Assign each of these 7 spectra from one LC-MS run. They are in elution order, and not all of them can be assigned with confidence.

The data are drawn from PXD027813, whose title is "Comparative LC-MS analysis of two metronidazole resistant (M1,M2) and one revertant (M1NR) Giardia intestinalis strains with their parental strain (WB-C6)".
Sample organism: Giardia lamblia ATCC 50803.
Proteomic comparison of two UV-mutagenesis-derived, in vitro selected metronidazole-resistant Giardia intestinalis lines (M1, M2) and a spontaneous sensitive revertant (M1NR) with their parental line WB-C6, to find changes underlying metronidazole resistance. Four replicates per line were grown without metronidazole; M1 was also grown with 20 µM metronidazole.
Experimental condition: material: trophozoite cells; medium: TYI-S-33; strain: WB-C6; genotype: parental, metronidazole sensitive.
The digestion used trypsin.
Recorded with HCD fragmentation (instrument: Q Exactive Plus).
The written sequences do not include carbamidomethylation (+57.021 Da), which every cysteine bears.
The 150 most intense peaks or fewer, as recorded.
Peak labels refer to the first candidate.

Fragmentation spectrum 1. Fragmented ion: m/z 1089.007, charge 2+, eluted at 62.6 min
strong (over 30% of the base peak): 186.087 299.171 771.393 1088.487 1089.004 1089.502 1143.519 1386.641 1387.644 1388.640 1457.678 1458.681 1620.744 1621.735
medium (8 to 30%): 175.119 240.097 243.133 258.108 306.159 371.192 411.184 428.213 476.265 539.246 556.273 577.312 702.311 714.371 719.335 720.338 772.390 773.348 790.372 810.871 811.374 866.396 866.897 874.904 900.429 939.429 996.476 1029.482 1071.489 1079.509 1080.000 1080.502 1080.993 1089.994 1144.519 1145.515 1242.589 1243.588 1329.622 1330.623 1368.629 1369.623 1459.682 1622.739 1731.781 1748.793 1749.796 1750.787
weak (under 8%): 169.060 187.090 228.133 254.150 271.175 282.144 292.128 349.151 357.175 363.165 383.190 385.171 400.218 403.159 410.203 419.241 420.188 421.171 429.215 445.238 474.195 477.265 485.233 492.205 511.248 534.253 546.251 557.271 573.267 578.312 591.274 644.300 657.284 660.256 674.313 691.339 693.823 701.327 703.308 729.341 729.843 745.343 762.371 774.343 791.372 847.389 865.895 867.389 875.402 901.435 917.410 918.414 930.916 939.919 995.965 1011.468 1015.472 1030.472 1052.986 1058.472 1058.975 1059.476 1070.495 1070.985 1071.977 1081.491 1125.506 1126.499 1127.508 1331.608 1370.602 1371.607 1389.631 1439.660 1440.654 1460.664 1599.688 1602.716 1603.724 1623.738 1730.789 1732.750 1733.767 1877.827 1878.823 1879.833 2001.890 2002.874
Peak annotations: 175.119 is y1, 306.159 is y2, 419.241 is y3, 476.265 is y4, 577.312 is y5, 714.371 is y6, 771.393 is y7, 900.429 is y8, 1029.482 is y9, 1143.519 is y10, 1242.589 is y11, 1329.622 is y12, 1386.641 is y13, 693.823 is y13²⁺, 1457.678 is y14, 729.341 is y14²⁺, 1620.744 is y15, 810.871 is y15²⁺, 1748.793 is y16, 874.904 is y16²⁺, 1877.827 is y17, 939.429 is y17²⁺, 995.965 is y18²⁺, 1052.986 is y19²⁺, 186.087 is b2, 299.171 is b3, 428.213 is b4, 556.273 is b5, 719.335 is b6, 790.372 is b7, 847.389 is b8, 1599.688 is b15, 2001.890 is b19, 1011.468 is y9-H2O, 1125.506 is y10-H2O, 1126.499 is y10-NH3, 1368.629 is y13-H2O, 1369.623 is y13-NH3, 1439.660 is y14-H2O, 1440.654 is y14-NH3, 1602.716 is y15-H2O, 1730.789 is y16-H2O, 1731.781 is y16-NH3, 865.895 is y16-H2O²⁺, 866.396 is y16-NH3²⁺, 930.916 is y17-NH3²⁺, 169.060 is b2-NH3, 282.144 is b3-NH3, 410.203 is b4-H2O, 411.184 is b4-NH3, 539.246 is b5-NH3, 701.327 is b6-H2O, 702.311 is b6-NH3, 773.348 is b7-NH3, 271.175 is a3, 400.218 is a4, 691.339 is a6, 1079.509 is precursor-H2O²⁺, 1080.000 is precursor-NH3²⁺, 228.133 is int(NL), 240.097 is int(EQ-H2O), 243.133 is int(LE), 258.108 is int(EQ), 292.128 is int(QY), 357.175 is int(NLE), 363.165 is int(QYA), 371.192 is int(LEQ), 403.159 is int(EQY-H2O), 420.188 is int(QYAG), 421.171 is int(EQY), 485.233 is int(NLEQ), 492.205 is int(EQYA), 534.253 is int(LEQY), 187.090 is b2 iso1, 429.215 is b4 iso1, 477.265 is y4 iso1, 557.271 is b5 iso1, 578.312 is y5 iso1, 703.308 is b6-NH3 iso1, 720.338 is b6 iso1, 729.843 is y14²⁺ iso1, 772.390 is y7 iso1, 791.372 is b7 iso1, 811.374 is y15²⁺ iso1, 866.897 is y16-NH3²⁺ iso1, 875.402 is y16²⁺ iso1, 901.435 is y8 iso1, 1080.502 is precursor-NH3²⁺ iso1, 1127.508 is y10-NH3 iso1, 1144.519 is y10 iso1, 1145.515 is y10 iso2, 1243.588 is y11 iso1, 1330.623 is y12 iso1, 1387.644 is y13 iso1, 1388.640 is y13 iso2, 1458.681 is y14 iso1, 1459.682 is y14 iso2, 1603.724 is y15-H2O iso1, 1621.735 is y15 iso1, 1622.739 is y15 iso2, 1623.738 is y15 iso3, 1749.796 is y16 iso1, 1750.787 is y16 iso2, 1878.823 is y17 iso1, 1879.833 is y17 iso2
Proposed peptides:
#1 ANLEQYAGSVNEEGHTGLMR via the M+1 peak (prob. 99%)
Protein match: Ankyrin repeat protein 1 (GL50803_009030, A8BXV9)
Residues: 24-43
Protein's organism: Giardia intestinalis
Neutral mass: 2175.999 Da (M+1 peak)

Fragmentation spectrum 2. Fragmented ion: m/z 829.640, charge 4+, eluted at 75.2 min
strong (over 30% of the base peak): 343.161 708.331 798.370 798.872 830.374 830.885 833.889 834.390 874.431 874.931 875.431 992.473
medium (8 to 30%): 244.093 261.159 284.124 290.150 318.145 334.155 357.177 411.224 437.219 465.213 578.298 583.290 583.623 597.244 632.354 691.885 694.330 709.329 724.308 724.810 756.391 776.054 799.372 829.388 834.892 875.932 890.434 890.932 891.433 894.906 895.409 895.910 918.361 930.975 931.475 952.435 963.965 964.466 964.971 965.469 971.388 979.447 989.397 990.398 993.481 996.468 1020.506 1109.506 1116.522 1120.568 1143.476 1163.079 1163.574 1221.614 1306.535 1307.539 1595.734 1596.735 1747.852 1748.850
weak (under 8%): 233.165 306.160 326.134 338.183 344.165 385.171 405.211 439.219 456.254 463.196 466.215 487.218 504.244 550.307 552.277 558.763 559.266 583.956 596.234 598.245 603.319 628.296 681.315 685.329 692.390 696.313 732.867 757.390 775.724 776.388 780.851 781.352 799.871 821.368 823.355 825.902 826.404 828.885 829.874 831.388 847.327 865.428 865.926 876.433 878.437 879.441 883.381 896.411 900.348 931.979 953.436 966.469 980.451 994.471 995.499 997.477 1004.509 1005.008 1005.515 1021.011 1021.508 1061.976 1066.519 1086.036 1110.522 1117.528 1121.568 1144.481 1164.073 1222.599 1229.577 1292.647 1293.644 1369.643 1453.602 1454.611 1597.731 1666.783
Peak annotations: 596.234 is y5, 895.409 is y8, 992.473 is y9, 1120.568 is y10, 1221.614 is y11, 1292.647 is y12, 732.867 is y14²⁺, 825.902 is y16²⁺, 1747.852 is y17, 874.431 is y17²⁺, 583.290 is y17³⁺, 930.975 is y18²⁺, 1004.509 is y19²⁺, 1163.079 is y22²⁺, 775.724 is y22³⁺, 487.218 is b6, 847.327 is b9, 918.361 is b10, 989.397 is b11, 1143.476 is b13, 1306.535 is b14, 1453.602 is b15, 552.277 is y10-NH3²⁺, 865.428 is y17-H2O²⁺, 995.499 is y19-H2O²⁺, 900.348 is b10-H2O, 971.388 is b11-H2O, 244.093 is int(AGN(+0.98)), 284.124 is int(PGE), 318.145 is int(PGY), 343.161 is int(AEAA), 385.171 is int(PGET), 465.213 is int(PGYF), 578.298 is int(PGYFI), 344.165 is int(AEAA) iso1, 466.215 is int(PGYF) iso1, 583.623 is y17³⁺ iso1, 583.956 is y17³⁺ iso2, 776.054 is y22³⁺ iso1, 776.388 is y22³⁺ iso2, 826.404 is y16²⁺ iso1, 865.926 is y17-H2O²⁺ iso1, 874.931 is y17²⁺ iso1, 875.431 is y17²⁺ iso2, 875.932 is y17²⁺ iso3, 896.411 is y8 iso1, 931.475 is y18²⁺ iso1, 931.979 is y18²⁺ iso2, 990.398 is b11 iso1, 993.481 is y9 iso1, 1005.008 is y19²⁺ iso1, 1005.515 is y19²⁺ iso2, 1121.568 is y10 iso1, 1144.481 is b13 iso1, 1163.574 is y22²⁺ iso1, 1164.073 is y22²⁺ iso2, 1293.644 is y12 iso1, 1307.539 is b14 iso1, 1454.611 is b15 iso1, 1748.850 is y17 iso1
Proposed peptides:
#1 SAGN(+0.98)GVCAEAAPGYFIPGETAATKPSVISCSDK via the M+2 peak (prob. 90%)
Protein match: VSP with INR (GL50803_0014586, A0A644F893)
Residues: 109-141
Protein's organism: Giardia intestinalis
Neutral mass: 3314.531 Da (M+2 peak)

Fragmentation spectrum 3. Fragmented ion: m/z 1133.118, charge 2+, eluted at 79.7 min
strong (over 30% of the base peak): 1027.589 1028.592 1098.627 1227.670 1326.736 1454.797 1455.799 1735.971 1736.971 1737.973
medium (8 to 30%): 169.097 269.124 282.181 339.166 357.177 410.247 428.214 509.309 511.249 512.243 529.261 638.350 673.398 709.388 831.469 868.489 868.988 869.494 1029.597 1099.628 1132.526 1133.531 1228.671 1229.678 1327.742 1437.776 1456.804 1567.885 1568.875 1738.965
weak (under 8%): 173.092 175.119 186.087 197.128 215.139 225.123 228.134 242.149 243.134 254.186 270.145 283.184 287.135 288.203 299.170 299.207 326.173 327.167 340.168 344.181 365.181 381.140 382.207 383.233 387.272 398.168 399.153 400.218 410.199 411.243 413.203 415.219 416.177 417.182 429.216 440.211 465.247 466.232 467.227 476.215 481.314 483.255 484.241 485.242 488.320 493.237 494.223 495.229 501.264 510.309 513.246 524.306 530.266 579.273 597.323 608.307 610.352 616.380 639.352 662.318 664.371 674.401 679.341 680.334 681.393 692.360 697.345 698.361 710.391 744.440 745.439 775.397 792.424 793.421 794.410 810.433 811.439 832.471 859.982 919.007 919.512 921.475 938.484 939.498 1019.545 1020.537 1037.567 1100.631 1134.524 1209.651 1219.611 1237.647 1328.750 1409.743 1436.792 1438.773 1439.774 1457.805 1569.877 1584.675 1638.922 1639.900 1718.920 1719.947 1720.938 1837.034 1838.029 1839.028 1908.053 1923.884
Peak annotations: 175.119 is y1, 288.203 is y2, 387.272 is y3, 488.320 is y4, 616.380 is y5, 673.398 is y6, 744.440 is y7, 831.469 is y8, 1027.589 is y10, 1098.627 is y11, 1227.670 is y12, 1326.736 is y13, 1454.797 is y14, 1567.885 is y15, 1638.922 is y16, 1735.971 is y17, 868.489 is y17²⁺, 1837.034 is y18, 919.007 is y18²⁺, 1908.053 is y19, 243.134 is b2, 357.177 is b3, 428.214 is b4, 529.261 is b5, 810.433 is b8, 1037.567 is b10, 1237.647 is b12, 1209.651 is y12-H2O, 1436.792 is y14-H2O, 1437.776 is y14-NH3, 859.982 is y17-NH3²⁺, 225.123 is b2-H2O, 339.166 is b3-H2O, 410.199 is b4-H2O, 511.249 is b5-H2O, 608.307 is b6-H2O, 679.341 is b7-H2O, 792.424 is b8-H2O, 921.475 is b9-NH3, 1019.545 is b10-H2O, 1020.537 is b10-NH3, 215.139 is a2, 400.218 is a4, 501.264 is a5, 169.097 is int(PA), 173.092 is int(AT), 186.087 is int(NA), 197.128 is int(PV), 228.134 is int(LN), 242.149 is int(IQ), 269.124 is int(NAT-H2O), 270.145 is int(ATP), 282.181 is int(PAI), 287.135 is int(NAT), 299.170 is int(LNA), 509.309 is int(PAIQV), 638.350 is int(PAIQVE), 283.184 is int(PAI) iso1, 340.168 is b3-H2O iso1, 429.216 is b4 iso1, 510.309 is int(PAIQV) iso1, 530.266 is b5 iso1, 639.352 is int(PAIQVE) iso1, 674.401 is y6 iso1, 745.439 is y7 iso1, 793.421 is b8-H2O iso1, 811.439 is b8 iso1, 832.471 is y8 iso1, 868.988 is y17²⁺ iso1, 869.494 is y17²⁺ iso2, 919.512 is y18²⁺ iso1, 1028.592 is y10 iso1, 1029.597 is y10 iso2, 1099.628 is y11 iso1, 1100.631 is y11 iso2, 1228.671 is y12 iso1, 1229.678 is y12 iso2, 1327.742 is y13 iso1, 1328.750 is y13 iso2, 1438.773 is y14-NH3 iso1, 1439.774 is y14-NH3 iso2, 1455.799 is y14 iso1, 1456.804 is y14 iso2, 1457.805 is y14 iso3, 1568.875 is y15 iso1, 1569.877 is y15 iso2, 1736.971 is y17 iso1, 1737.973 is y17 iso2, 1738.965 is y17 iso3, 1838.029 is y18 iso1, 1839.028 is y18 iso2
Proposed peptides:
#1 ELNATPAIQVEAPVSAGQTVLR via the M+1 peak (prob. 99%)
Protein match: FAD-dependent glycerol-3-phosphate dehydrogenase (GL50803_0016125, A8BBJ1)
Residues: 1072-1093
Protein's organism: Giardia intestinalis
Neutral mass: 2264.221 Da (M+1 peak)

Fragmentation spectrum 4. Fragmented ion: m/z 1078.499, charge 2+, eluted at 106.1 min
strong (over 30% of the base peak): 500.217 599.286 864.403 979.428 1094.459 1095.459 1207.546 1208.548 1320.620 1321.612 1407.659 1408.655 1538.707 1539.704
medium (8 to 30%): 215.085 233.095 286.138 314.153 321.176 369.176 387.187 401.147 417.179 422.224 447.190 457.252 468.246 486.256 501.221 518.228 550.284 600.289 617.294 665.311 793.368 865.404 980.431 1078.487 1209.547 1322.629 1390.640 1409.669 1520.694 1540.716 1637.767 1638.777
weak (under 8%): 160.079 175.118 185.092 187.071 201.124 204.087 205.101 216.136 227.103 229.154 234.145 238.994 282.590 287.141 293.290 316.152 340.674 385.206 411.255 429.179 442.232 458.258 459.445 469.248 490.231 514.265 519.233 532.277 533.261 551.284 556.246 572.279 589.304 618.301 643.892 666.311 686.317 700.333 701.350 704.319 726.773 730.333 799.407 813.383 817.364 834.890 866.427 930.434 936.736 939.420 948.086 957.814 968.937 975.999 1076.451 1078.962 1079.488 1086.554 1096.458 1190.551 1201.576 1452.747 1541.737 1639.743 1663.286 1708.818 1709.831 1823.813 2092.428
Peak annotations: 234.145 is y2, 321.176 is y3, 422.224 is y4, 550.284 is y5, 665.311 is y6, 793.368 is y7, 864.403 is y8, 979.428 is y9, 1094.459 is y10, 1207.546 is y11, 1320.620 is y12, 1407.659 is y13, 1538.707 is y14, 1637.767 is y15, 1708.818 is y16, 1823.813 is y17, 233.095 is b2, 447.190 is b4, 518.228 is b5, 617.294 is b6, 216.136 is y2-H2O, 532.277 is y5-H2O, 533.261 is y5-NH3, 1076.451 is y10-H2O, 1390.640 is y13-NH3, 1520.694 is y14-H2O, 215.085 is b2-H2O, 314.153 is b3-H2O, 429.179 is b4-H2O, 500.217 is b5-H2O, 599.286 is b6-H2O, 730.333 is b7-H2O, 817.364 is b8-H2O, 930.434 is b9-H2O, 205.101 is a2, 490.231 is a5, 589.304 is a6, 187.071 is int(DA), 201.124 is int(TV), 286.138 is int(VDA), 316.152 is int(TVD), 385.206 is int(VDAV), 387.187 is int(TVDA), 417.179 is int(DAVM), 287.141 is int(VDA) iso1, 501.221 is b5-H2O iso1, 519.233 is b5 iso1, 551.284 is y5 iso1, 600.289 is b6-H2O iso1, 618.301 is b6 iso1, 666.311 is y6 iso1, 865.404 is y8 iso1, 980.431 is y9 iso1, 1095.459 is y10 iso1, 1096.458 is y10 iso2, 1208.548 is y11 iso1, 1209.547 is y11 iso2, 1321.612 is y12 iso1, 1408.655 is y13 iso1, 1409.669 is y13 iso2, 1539.704 is y14 iso1, 1540.716 is y14 iso2, 1638.777 is y15 iso1, 1709.831 is y16 iso1
Proposed peptides:
#1 MTVDAVMSLIDDAQDQTSSK via the M+1 peak (prob. 99%)
Protein match: T-complex protein 1 subunit eta (GL50803_0016124, A8BBI5)
Residues: 189-208
Protein's organism: Giardia intestinalis
Neutral mass: 2154.983 Da (M+1 peak)

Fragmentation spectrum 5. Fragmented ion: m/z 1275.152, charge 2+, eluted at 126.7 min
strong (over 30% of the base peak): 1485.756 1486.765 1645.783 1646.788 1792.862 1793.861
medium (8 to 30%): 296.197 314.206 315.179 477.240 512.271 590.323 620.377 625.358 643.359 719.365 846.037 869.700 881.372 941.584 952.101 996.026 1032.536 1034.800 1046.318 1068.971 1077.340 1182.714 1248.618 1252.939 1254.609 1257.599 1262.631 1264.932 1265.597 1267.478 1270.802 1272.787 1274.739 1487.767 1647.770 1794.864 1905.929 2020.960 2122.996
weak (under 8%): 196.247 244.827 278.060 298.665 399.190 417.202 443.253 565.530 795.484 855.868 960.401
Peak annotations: 477.240 is y5, 590.323 is y6, 719.365 is y7, 1032.536 is y10, 1485.756 is y14, 1792.862 is y16, 1905.929 is y17, 2020.960 is y18, 314.206 is b3, 643.359 is b6, 315.179 is y3-H2O, 296.197 is b3-H2O, 625.358 is b6-H2O, 1486.765 is y14 iso1, 1487.767 is y14 iso2, 1793.861 is y16 iso1, 1794.864 is y16 iso2
Proposed peptides:
#1 ILSITDIFCPNELEALEISGTGR via the M+1 peak (prob. 90%)
Protein match: Ribokinase (GL50803_0015297, A8B6Y7)
Residues: 187-209
Protein's organism: Giardia intestinalis
Neutral mass: 2548.289 Da (M+1 peak)

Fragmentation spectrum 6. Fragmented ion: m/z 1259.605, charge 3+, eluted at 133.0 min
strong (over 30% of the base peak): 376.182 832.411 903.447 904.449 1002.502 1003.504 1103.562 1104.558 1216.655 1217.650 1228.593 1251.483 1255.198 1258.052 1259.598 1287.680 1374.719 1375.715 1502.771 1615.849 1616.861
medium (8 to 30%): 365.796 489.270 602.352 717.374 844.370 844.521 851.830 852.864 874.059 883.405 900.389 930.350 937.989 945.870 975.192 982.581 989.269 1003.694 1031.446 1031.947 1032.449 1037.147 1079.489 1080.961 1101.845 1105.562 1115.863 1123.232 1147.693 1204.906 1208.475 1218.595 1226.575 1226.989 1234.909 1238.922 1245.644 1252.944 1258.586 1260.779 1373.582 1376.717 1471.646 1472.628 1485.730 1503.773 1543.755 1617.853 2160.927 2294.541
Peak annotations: 376.182 is y3, 489.270 is y4, 602.352 is y5, 717.374 is y6, 832.411 is y7, 903.447 is y8, 1002.502 is y9, 1103.562 is y10, 1216.655 is y11, 1287.680 is y12, 1374.719 is y13, 1502.771 is y14, 1615.849 is y15, 1543.755 is y29²⁺, 1485.730 is y14-NH3, 883.405 is b9-H2O, 1252.944 is precursor-H2O³⁺, 904.449 is y8 iso1, 1003.504 is y9 iso1, 1104.558 is y10 iso1, 1105.562 is y10 iso2, 1217.650 is y11 iso1, 1375.715 is y13 iso1, 1376.717 is y13 iso2, 1503.773 is y14 iso1, 1616.861 is y15 iso1, 1617.853 is y15 iso2
Proposed peptides:
#1 LMSAASQPDEASHGTEYDVAVLQSALTVADDIINDK via the M+2 peak (prob. 70%)
#2 LMSAASQ(+0.98)PDEASHGTEYDVAVLQSALTVADDIINDK via the M+1 peak (prob. 15%)
The extra dalton could be deamidation or an isotope peak.
Protein match: Coiled-coil protein (GL50803_00113677, A0A644F1V6)
Residues: 2794-2829
Protein's organism: Giardia intestinalis
Neutral mass: 3775.793 Da (M+2 peak)

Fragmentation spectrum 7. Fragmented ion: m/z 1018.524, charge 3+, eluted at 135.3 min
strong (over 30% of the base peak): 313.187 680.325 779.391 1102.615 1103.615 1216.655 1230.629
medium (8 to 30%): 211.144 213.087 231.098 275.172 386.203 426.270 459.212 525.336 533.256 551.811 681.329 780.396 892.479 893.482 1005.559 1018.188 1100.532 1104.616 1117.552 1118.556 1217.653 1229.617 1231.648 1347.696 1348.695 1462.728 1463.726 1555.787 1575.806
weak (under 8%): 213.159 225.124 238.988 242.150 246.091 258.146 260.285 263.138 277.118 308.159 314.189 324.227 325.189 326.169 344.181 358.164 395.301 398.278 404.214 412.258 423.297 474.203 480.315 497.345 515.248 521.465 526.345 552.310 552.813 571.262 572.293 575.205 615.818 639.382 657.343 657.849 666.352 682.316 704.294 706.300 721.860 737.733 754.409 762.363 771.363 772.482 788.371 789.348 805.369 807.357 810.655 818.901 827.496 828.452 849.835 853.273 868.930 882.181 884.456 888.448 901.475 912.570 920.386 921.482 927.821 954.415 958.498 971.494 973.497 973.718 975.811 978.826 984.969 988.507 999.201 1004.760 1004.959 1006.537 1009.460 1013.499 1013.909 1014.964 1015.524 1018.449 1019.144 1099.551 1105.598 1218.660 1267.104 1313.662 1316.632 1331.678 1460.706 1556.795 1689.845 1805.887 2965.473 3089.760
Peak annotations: 275.172 is y2, 404.214 is y3, 533.256 is y4, 680.325 is y5, 779.391 is y6, 892.479 is y7, 1005.559 is y8, 1102.615 is y9, 551.811 is y9²⁺, 1216.655 is y10, 313.187 is b3, 426.270 is b4, 525.336 is b5, 639.382 is b6, 754.409 is b7, 901.475 is b8, 988.507 is b9, 1117.552 is b10, 1230.629 is b11, 1331.678 is b12, 258.146 is y2-NH3, 386.203 is y3-H2O, 515.248 is y4-H2O, 762.363 is y6-NH3, 884.456 is b8-NH3, 1099.551 is b10-H2O, 1100.532 is b10-NH3, 1313.662 is b12-H2O, 1555.787 is b14-H2O, 398.278 is a4, 497.345 is a5, 211.144 is int(PL), 213.087 is int(TE-H2O), 213.159 is int(LV), 231.098 is int(TE), 242.150 is int(QL), 277.118 is int(FE), 324.227 is int(PLL), 325.189 is int(NPL), 326.169 is int(EIT-H2O), 344.181 is int(EIT), 358.164 is int(ELD), 412.258 is int(AQLV), 423.297 is int(PLLV), 459.212 is int(TELD), 314.189 is b3 iso1, 526.345 is b5 iso1, 552.310 is y9²⁺ iso1, 552.813 is y9²⁺ iso2, 681.329 is y5 iso1, 780.396 is y6 iso1, 893.482 is y7 iso1, 1103.615 is y9 iso1, 1104.616 is y9 iso2, 1118.556 is b10 iso1, 1217.653 is y10 iso1, 1218.660 is y10 iso2, 1556.795 is b14-H2O iso1
Proposed peptides:
#1 LAQLVNDFSEITELDM(+15.99)NPLLVFEEQK via the M+2 peak (prob. 90%)
Protein match: Acetyl-CoA synthetase (GL50803_0013608, A0A644F3U0)
Residues: 672-697
Protein's organism: Giardia intestinalis
Neutral mass: 3052.550 Da (M+2 peak)